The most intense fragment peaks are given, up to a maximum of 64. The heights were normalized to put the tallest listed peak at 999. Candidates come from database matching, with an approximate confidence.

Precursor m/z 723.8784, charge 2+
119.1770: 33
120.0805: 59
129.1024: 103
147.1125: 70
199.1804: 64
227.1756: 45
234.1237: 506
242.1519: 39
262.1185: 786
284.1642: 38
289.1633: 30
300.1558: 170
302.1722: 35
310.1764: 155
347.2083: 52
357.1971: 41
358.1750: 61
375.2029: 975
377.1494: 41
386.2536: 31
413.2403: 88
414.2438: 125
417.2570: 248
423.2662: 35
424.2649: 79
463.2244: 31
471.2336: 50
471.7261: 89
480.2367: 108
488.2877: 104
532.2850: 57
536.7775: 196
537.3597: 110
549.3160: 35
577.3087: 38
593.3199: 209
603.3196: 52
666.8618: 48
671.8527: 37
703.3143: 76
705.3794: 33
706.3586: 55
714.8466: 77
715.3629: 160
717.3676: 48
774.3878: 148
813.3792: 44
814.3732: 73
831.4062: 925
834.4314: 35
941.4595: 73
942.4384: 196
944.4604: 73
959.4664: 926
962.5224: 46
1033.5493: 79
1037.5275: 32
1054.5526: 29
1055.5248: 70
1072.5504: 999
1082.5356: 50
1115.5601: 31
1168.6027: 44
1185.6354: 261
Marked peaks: [(147.1125, "y1 +K"), (417.2570, "y3 +NR"), (532.2850, "y4 +D"), (603.3196, "y5 +A"), (717.3676, "y6 +N"), (774.3878, "y7 +G"), (831.4062, "y8 +G"), (959.4664, "y9 +Q"), (480.2367, "y9++"), (1072.5504, "y10 +I"), (536.7775, "y10++"), (1185.6354, "y11 +I"), (593.3199, "y11++"), (666.8618, "y12++ +F"), (262.1185, "b2 +NF"), (375.2029, "b3 +I"), (488.2877, "b4 +I"), (129.1024, "y1-H2O"), (814.3732, "y8-NH3"), (941.4595, "y9-H2O"), (942.4384, "y9-NH3"), (471.2336, "y9-H2O++"), (471.7261, "y9-NH3++"), (1055.5248, "y10-NH3"), (1168.6027, "y11-NH3"), (358.1750, "b3-NH3"), (234.1237, "a2"), (347.2083, "a3"), (715.3629, "precursor-NH3++"), (199.1804, "internal-II-CO"), (227.1756, "internal-II"), (242.1519, "internal-IQ"), (120.0805, "Imm-F")]
Peptide matches: {"NFIIQGGNADNRK": 0.99}
Mods: none | Molecular formula: C61H99N21O20 | Calculated mass: 1445.7375 Da | Precursor mass error: +3.3 ppm | Share of listed intensity explained: 81% | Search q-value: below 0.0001 | Protein: Peptidyl-prolyl cis-trans isomerase (Celly_0204, F0RGL4) | Protein positions: 121-133 | Precursor neutral mass: 1445.742 Da | Order not fixed by the main ion series: N11-R12

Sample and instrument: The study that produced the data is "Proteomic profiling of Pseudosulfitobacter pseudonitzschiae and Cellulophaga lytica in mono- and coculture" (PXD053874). Organisms in this study: Cellulophaga lytica and Pseudosulfitobacter pseudonitzschiae. Sample conditions: material: cells from agar colonies; medium: RMAR agar (1.2% agar). Digestion: trypsin. Measured on Orbitrap Exploris 480 (HCD).